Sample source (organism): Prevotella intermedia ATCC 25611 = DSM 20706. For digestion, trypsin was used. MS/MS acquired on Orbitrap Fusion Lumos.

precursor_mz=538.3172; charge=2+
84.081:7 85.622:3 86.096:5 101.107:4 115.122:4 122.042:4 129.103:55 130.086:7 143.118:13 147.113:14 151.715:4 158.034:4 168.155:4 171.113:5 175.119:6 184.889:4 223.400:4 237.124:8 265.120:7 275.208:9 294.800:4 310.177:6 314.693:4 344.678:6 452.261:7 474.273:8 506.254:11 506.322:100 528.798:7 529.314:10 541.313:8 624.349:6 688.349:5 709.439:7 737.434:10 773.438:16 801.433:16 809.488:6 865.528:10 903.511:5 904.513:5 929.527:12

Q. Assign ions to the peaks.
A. 147.113 [y1], 275.208 [y2], 541.313 [b5], 688.349 [b6], 344.678 [b6^2], 801.433 [b7], 929.527 [b8], 129.103 [y1-H2O], 130.086 [y1-NH3], 624.349 [b6-CH4SO], 737.434 [b7-CH4SO], 865.528 [b8-CH4SO], 773.438 [a7], 506.322 [precursor-CH4SO^2], 529.314 [precursor-H2O^2], 84.081 [immonium K-NH3], 86.096 [immonium L/I], 101.107 [immonium K]

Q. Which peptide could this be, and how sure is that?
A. RIAAEM[+15.9949]IKK
Match confidence: near certain

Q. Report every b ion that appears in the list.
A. b5, b6, b7 and b8.